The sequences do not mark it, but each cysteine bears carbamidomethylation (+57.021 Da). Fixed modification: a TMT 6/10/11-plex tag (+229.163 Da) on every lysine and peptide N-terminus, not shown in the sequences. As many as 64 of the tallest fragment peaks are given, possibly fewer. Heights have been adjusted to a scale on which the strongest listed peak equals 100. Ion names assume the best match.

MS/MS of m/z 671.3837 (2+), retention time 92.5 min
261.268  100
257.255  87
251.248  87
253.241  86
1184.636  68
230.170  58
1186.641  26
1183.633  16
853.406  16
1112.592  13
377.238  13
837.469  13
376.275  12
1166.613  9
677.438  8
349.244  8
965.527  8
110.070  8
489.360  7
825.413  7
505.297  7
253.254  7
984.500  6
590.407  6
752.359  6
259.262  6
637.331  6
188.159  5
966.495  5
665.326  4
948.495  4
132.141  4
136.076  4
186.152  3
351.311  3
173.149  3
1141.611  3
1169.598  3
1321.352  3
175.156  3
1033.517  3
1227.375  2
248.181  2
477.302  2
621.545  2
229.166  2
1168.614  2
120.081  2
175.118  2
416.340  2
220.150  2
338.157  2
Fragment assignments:
| m/z | ion |
|---|---|
| 376.275 | y1 +K |
| 489.360 | y2 +L |
| 590.407 | y3 +T |
| 677.438 | y4 +S |
| 837.469 | y5 +C |
| 965.527 | y6 +Q |
| 377.238 | b1 +F |
| 505.297 | b2 +Q |
| 665.326 | b3 +C |
| 752.359 | b4 +S |
| 853.406 | b5 +T |
| 966.495 | b6 +L |
| 349.244 | a1 |
| 477.302 | a2 |
| 637.331 | a3 |
| 825.413 | a5 |
| 120.081 | immonium F |
| 230.170 | cleaved tag |
Candidate: FQCSTLK
How sure: confident
Could also be: none
Modifications: only the fixed ones | Calculated monoisotopic mass: 1340.7528 Da | Matched intensity: 25% | Bond coverage: 6 of 6 | Neutral mass: 1340.753 Da | Residues whose order the peaks leave open: none

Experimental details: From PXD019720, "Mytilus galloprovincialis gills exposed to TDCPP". This one is from Mytilus galloprovincialis. Conditions of this sample: run type: fraction series; material: gills; mixed conditions: control, solvent control (acetone) and TDCPP 10 µg/L at 7 and 28 days; extract: high pH reversed-phase peptide fraction; fraction: fraction 7. Protease for the digest: trypsin. The spectra were recorded on LTQ Orbitrap Elite.